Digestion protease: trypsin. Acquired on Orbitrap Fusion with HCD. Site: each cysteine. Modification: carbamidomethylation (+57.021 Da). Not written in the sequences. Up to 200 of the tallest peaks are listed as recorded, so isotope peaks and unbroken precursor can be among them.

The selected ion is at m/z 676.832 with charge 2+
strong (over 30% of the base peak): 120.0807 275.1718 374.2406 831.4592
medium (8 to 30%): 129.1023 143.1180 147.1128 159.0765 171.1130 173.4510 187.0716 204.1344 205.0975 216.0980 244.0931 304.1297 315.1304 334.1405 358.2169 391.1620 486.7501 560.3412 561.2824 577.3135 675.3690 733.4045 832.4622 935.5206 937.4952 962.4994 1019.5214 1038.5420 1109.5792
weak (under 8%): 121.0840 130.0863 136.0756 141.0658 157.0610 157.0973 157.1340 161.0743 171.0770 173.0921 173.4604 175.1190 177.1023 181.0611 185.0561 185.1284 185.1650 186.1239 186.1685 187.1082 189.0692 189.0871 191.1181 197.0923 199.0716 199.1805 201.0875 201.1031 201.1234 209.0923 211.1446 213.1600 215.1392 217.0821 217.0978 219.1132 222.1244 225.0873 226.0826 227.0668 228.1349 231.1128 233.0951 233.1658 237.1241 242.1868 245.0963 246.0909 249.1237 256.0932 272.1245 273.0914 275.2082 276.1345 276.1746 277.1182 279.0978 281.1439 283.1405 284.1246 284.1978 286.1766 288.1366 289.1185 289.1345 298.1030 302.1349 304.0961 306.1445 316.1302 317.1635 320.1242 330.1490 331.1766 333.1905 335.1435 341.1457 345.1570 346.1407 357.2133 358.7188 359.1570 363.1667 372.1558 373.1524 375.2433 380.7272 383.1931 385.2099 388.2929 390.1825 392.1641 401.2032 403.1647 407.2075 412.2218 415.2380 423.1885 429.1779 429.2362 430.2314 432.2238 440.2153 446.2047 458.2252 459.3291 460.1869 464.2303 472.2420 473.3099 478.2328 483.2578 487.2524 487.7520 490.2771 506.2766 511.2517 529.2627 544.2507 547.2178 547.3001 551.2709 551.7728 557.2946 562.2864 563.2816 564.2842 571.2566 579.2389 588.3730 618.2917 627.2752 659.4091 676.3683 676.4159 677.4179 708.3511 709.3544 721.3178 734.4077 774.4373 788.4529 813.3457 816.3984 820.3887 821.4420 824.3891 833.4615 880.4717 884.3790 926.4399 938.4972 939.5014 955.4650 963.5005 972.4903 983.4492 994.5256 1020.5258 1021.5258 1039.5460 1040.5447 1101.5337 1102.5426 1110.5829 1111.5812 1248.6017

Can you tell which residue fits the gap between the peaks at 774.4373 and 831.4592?
The step is 57.0219; glycine (G) has residue mass 57.0215 and matches it.

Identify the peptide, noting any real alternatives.
DAFGMGVDSVVAGK
Estimated probability: 98%

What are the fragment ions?
120.08 immonium F, 121.08 immonium F iso1, 129.10 y1-H2O, 130.09 y1-NH3, 147.11 y1, 159.08 a2, 186.12 y2-H2O, 187.07 b2, 187.11 y2-NH3, 204.13 y2, 228.13 internal VAG, 246.09 internal GMG, 272.12 internal GVD, 275.17 y3, 276.13 internal AFG, 276.17 y3 iso1, 284.12 internal VDS-H2O, 286.18 internal SVV, 288.14 internal MGV, 302.13 internal VDS, 306.14 a3, 334.14 b3, 335.14 b3 iso1, 345.16 internal GMGV, 357.21 y4-NH3, 359.16 internal GVDS, 363.17 a4, 373.15 b4-H2O, 374.24 y4, 375.24 y4 iso1, 391.16 b4, 392.16 b4 iso1, 401.20 internal VDSV, 403.16 internal MGVD, 473.31 y5, 560.34 y6, 774.44 y8, 831.46 y9, 832.46 y9 iso1, 833.46 y9 iso2, 962.50 y10, 963.50 y10 iso1, 1019.52 y11, 1020.53 y11 iso1, 1021.53 y11 iso2

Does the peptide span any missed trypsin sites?
None present.

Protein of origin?
VacJ-like protein (HMPREF0397_2113, D5RFX8), residues 180 to 193.